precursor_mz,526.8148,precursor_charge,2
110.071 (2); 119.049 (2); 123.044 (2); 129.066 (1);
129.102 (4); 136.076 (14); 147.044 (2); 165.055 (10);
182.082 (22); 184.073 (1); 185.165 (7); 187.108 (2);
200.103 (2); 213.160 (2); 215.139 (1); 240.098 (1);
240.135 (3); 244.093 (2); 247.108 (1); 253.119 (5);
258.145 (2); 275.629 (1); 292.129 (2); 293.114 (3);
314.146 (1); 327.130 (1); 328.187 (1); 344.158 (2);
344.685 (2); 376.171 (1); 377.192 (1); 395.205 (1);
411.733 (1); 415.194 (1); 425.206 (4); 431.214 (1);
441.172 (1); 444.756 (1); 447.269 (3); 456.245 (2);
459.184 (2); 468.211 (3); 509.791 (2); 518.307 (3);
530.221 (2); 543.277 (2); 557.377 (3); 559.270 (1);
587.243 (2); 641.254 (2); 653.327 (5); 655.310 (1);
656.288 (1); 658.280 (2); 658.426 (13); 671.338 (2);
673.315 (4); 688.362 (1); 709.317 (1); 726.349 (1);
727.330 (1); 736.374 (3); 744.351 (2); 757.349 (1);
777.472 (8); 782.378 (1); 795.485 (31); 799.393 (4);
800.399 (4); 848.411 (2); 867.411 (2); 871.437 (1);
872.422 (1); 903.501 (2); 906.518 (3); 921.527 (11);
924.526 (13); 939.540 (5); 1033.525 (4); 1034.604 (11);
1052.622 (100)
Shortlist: {"KEHTGRLVI": "firm, 99%"}
PTMs: none
Formula: C46H81N15O13
Precursor mass error: +1.2 ppm
Share of listed intensity explained: 50%
Bond coverage: 6 of 8
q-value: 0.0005
Measured neutral mass: 1051.615 Da
Assigned peaks: imm(H) 110.071, b2-H2O 240.135, b2 258.145, b3-H2O 377.192, b3 395.205, b7 2+ 411.733, y5 557.377, y6 658.426, y7-H2O 777.472, y7 795.485, y8-H2O 906.518, b8 921.527, y8 924.526, prec 1052.622
Probable co-eluting peptide: IVDQSQQAY, charge 2, m/z 526.26; its peaks: y1 182.082, b2 213.160, y2 253.119, b3 328.187, b4 456.245, b5 543.277, b6 671.338, b7 799.393

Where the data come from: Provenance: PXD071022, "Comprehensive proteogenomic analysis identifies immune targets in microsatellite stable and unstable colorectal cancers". The sample was obtained from Homo sapiens. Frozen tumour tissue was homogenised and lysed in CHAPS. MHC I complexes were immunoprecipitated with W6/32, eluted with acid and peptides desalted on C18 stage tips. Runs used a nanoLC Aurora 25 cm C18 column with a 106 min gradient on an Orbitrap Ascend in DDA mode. Sample conditions: material: primary tumor tissue (large intestine); clinical group: mucinous adenocarcinoma; extract: HLA class I peptides (W6/32 immunoprecipitation). No protease was used to prepare these peptides. Instrument = Orbitrap Ascend.